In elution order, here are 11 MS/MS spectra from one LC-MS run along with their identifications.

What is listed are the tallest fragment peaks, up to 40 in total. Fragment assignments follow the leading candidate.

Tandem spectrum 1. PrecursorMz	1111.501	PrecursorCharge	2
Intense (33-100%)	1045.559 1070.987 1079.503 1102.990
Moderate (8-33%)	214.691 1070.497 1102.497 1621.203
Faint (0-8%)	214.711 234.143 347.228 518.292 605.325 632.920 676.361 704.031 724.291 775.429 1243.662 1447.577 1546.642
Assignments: 234.14 -> y2; 347.23 -> y3; 518.29 -> y5; 605.33 -> y6; 676.36 -> y7; 775.43 -> y8; 1447.58 -> b12; 724.29 -> b12(2+); 1546.64 -> b13; 1079.50 -> precursor-64(2+); 1102.50 -> precursor-18(2+); 1102.99 -> precursor-17(2+)
Putative peptide: QAQQDRDEM(ox)AEEVASGNLSK
Match confidence: 90%
Also possible: none
Matched intensity: 61%; Bond coverage: 6 of 19; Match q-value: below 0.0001; Taxon: Mus musculus

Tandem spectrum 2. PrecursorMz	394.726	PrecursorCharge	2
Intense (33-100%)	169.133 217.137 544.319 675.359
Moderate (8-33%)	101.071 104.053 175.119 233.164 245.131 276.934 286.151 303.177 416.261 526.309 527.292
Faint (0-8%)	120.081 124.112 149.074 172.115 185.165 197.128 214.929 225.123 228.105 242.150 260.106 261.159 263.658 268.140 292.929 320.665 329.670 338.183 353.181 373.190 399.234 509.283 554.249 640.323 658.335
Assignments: 175.12 -> y1; 416.26 -> y4; 544.32 -> y5; 675.36 -> y6; 338.18 -> y6(2+); 245.13 -> b2; 373.19 -> b3; 399.23 -> y4-17; 527.29 -> y5-17; 658.34 -> y6-17; 329.67 -> y6-17(2+); 217.14 -> a2; 242.15 -> AAV internal; 260.11 -> MQ internal; 101.07 -> immonium Q; 104.05 -> immonium M
Putative peptide: LMQAAVR
Match confidence: 98%
Also possible: none
Matched intensity: 70%; Bond coverage: 4 of 6; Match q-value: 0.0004; Taxon: Mus musculus

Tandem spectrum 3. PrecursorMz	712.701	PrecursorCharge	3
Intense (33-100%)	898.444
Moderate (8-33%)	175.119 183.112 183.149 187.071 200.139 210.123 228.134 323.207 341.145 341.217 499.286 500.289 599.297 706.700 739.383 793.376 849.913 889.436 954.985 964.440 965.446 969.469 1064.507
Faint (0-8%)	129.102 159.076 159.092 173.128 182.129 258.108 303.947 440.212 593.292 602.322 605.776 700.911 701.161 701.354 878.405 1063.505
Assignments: 175.12 -> y1; 602.32 -> y6; 739.38 -> y7; 969.47 -> y9; 793.38 -> y14(2+); 849.91 -> y15(2+); 898.44 -> y16(2+); 599.30 -> y16(3+); 954.99 -> y17(2+); 228.13 -> b2; 341.22 -> b3; 889.44 -> y16-18(2+); 210.12 -> b2-18; 323.21 -> b3-18; 200.14 -> a2; 706.70 -> precursor-18(3+)
Putative peptide: QVIPLTEEEKTEHGVAAER
Match confidence: 90%
Also possible: none
Matched intensity: 64%; Bond coverage: 8 of 18; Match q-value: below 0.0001; Taxon: Mus musculus

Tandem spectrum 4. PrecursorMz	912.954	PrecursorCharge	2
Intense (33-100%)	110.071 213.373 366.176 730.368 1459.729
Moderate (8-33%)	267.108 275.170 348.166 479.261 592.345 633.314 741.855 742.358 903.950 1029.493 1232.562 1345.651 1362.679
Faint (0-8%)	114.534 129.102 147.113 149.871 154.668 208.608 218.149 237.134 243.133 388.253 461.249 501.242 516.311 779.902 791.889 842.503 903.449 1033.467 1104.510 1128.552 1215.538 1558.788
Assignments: 1029.49 -> y9; 633.31 -> y11(2+); 1362.68 -> y12; 1459.73 -> y13; 730.37 -> y13(2+); 1558.79 -> y14; 779.90 -> y14(2+); 267.11 -> b2; 366.18 -> b3; 1345.65 -> y12-17; 348.17 -> b3-18; 903.95 -> precursor-18(2+); 237.13 -> HV internal; 110.07 -> immonium H
Putative peptide: HEVPPHVYAVTEGAYR
Match confidence: 90%
Also possible: none
Matched intensity: 63%; Bond coverage: 5 of 15; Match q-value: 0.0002; Taxon: Mus musculus

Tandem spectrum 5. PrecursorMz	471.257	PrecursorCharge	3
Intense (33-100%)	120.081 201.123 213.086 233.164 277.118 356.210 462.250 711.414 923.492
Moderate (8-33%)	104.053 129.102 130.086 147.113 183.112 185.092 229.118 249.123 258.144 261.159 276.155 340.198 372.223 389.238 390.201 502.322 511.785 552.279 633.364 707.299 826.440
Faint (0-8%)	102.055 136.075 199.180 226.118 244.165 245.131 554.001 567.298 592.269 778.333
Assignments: 147.11 -> y1; 372.22 -> y3; 711.41 -> y6; 356.21 -> y6(2+); 826.44 -> y7; 923.49 -> y8; 462.25 -> y8(2+); 511.79 -> y9(2+); 261.16 -> b2; 390.20 -> b3; 129.10 -> y1-18; 130.09 -> y1-17; 258.14 -> y2-17; 567.30 -> y10-18(2+); 233.16 -> a2; 185.09 -> PD-28 internal; 201.12 -> EV-28 internal; 213.09 -> PD internal; 226.12 -> PQ internal; 229.12 -> EV internal; 249.12 -> FE-28 internal; 277.12 -> FE internal; 340.20 -> PNK internal; 552.28 -> PDPNK internal; 102.06 -> immonium E; 120.08 -> immonium F
Putative peptide: LFEVPDPNKPQK
Match confidence: 99%
Also possible: none
Matched intensity: 84%; Bond coverage: 7 of 11; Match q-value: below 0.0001; Taxon: Mus musculus
Apparently also in the isolation window: KSFNDDAMLIEK, charge 3, m/z 470.90; its peaks: 276.16 -> y2; 389.24 -> y3; 502.32 -> y4; 592.27 -> b5; 633.36 -> y5; 707.30 -> b6; 778.33 -> b7

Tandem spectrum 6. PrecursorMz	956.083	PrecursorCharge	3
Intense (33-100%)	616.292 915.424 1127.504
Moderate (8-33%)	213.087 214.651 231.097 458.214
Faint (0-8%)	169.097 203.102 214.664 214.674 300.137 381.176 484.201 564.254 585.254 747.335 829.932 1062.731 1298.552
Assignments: 203.10 -> y3(2+); 616.29 -> y6; 747.34 -> y7; 915.42 -> y9; 458.21 -> y9(2+); 1127.50 -> y11; 564.25 -> y11(2+); 231.10 -> b2; 300.14 -> y6-17(2+); 213.09 -> b2-18; 169.10 -> PA internal; 381.18 -> PDPA internal
Putative peptide: TESTTTLDSETTSDVGNPDPAMPGGEEK
Match confidence: 90%
Also possible: none
Matched intensity: 84%; Bond coverage: 6 of 27; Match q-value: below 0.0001; Taxon: Mus musculus

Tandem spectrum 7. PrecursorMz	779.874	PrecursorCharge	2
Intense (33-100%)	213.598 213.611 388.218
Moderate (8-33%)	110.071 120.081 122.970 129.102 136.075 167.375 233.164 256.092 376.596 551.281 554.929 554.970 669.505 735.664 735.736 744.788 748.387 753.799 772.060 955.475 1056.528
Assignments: 388.22 -> y4; 551.28 -> y5; 955.48 -> y9; 1056.53 -> y10; 129.10 -> y1-18; 256.09 -> b3-18; 120.08 -> immonium F; 136.08 -> immonium Y
Putative peptide: DTGTQTSGLFYPSGK
Match confidence: 90%
Also possible: none
Matched intensity: 44%; Bond coverage: 4 of 14; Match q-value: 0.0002; Taxon: Mus musculus

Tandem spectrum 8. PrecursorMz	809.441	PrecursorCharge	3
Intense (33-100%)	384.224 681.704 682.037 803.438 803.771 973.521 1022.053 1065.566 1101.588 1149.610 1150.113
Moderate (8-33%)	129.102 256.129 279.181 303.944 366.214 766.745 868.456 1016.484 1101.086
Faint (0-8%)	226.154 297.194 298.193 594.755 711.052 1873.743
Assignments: 868.46 -> y16(2+); 973.52 -> y18(2+); 1022.05 -> y19(2+); 1065.57 -> y20(2+); 1101.09 -> y21(2+); 1149.61 -> y22(2+); 766.75 -> y22(3+); 226.15 -> b2; 297.19 -> b3; 384.22 -> b4; 279.18 -> b3-18; 366.21 -> b4-18; 803.44 -> precursor-18(3+); 803.77 -> precursor-17(3+); 256.13 -> PAS internal; 1101.59 -> y21(2+) isotope; 1150.11 -> y22(2+) isotope
Putative peptide: KPASPPLPAGQQERPSLIPETGR
Match confidence: 90%
Also possible: none
Matched intensity: 79%; Bond coverage: 6 of 22; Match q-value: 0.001; Taxon: Mus musculus

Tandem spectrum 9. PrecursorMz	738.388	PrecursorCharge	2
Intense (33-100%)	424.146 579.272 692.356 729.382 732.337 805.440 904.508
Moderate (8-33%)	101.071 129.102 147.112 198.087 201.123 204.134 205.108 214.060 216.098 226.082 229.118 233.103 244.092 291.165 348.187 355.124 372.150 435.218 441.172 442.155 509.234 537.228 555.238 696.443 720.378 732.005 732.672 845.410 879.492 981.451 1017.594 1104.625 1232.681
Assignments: 147.11 -> y1; 204.13 -> y2; 291.17 -> y3; 348.19 -> y4; 435.22 -> y5; 579.27 -> y7; 692.36 -> y8; 805.44 -> y9; 904.51 -> y10; 1017.59 -> y11; 1104.63 -> y12; 1232.68 -> y13; 244.09 -> b2; 372.15 -> b3; 129.10 -> y1-18; 226.08 -> b2-18; 355.12 -> b3-17; 441.17 -> b4-18; 442.16 -> b4-17; 555.24 -> b5-17; 879.49 -> b8-18; 101.07 -> a1; 216.10 -> a2; 729.38 -> precursor-18(2+); 201.12 -> SI internal
Putative peptide: QDQSIVLLGSSGSGK
Match confidence: 99%
Also possible: none
Matched intensity: 67%; Bond coverage: 12 of 14; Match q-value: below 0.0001; Taxon: Mus musculus

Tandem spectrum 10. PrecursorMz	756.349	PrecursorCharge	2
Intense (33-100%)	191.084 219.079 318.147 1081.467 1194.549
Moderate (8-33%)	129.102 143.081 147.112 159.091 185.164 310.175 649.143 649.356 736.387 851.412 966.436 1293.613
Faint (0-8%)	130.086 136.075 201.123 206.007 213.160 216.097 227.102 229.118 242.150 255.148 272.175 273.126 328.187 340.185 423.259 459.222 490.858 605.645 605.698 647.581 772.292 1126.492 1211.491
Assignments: 147.11 -> y1; 310.18 -> y2; 423.26 -> y3; 649.36 -> y5; 736.39 -> y6; 851.41 -> y7; 966.44 -> y8; 1081.47 -> y9; 1194.55 -> y10; 1293.61 -> y11; 219.08 -> b2; 318.15 -> b3; 129.10 -> y1-18; 130.09 -> y1-17; 191.08 -> a2; 185.16 -> VL-28 internal; 201.12 -> LD-28 internal; 213.16 -> VL internal; 227.10 -> PE internal; 229.12 -> LD internal; 328.19 -> VLD internal; 340.19 -> PEI internal; 136.08 -> immonium Y
Putative peptide: SMVLDDDSPEIYK
Match confidence: 99%
Also possible: none
Matched intensity: 81%; Bond coverage: 10 of 12; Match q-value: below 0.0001; Taxon: Mus musculus

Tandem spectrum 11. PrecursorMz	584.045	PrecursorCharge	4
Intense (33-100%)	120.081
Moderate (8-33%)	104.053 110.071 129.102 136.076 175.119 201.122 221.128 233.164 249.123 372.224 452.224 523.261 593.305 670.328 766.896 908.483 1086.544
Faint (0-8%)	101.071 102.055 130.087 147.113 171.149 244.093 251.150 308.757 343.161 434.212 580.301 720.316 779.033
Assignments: 147.11 -> y1; 372.22 -> y3; 1086.54 -> y9; 593.31 -> y10(2+); 766.90 -> y13(2+); 251.15 -> b2; 452.22 -> b4; 523.26 -> b5; 670.33 -> b6; 129.10 -> y1-18; 130.09 -> y1-17; 434.21 -> b4-18; 221.13 -> TF-28 internal; 244.09 -> DQ internal; 249.12 -> TF internal; 101.07 -> immonium Q; 104.05 -> immonium M; 110.07 -> immonium H; 120.08 -> immonium F
Putative peptide: HINSAFMTFVVLDKDDQPQK
Match confidence: 90%
Also possible: none
Matched intensity: 68%; Bond coverage: 9 of 19; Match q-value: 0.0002; Taxon: Mus musculus

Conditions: Species sampled: Mus musculus. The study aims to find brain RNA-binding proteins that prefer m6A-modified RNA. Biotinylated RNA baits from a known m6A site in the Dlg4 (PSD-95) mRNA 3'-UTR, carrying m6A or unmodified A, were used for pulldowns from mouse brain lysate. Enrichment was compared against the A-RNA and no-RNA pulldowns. The sample: material: brain lysate; extract: RNA pulldown eluate (biotin elution). The digest was prepared with trypsin. Instrument used: Q Exactive HF.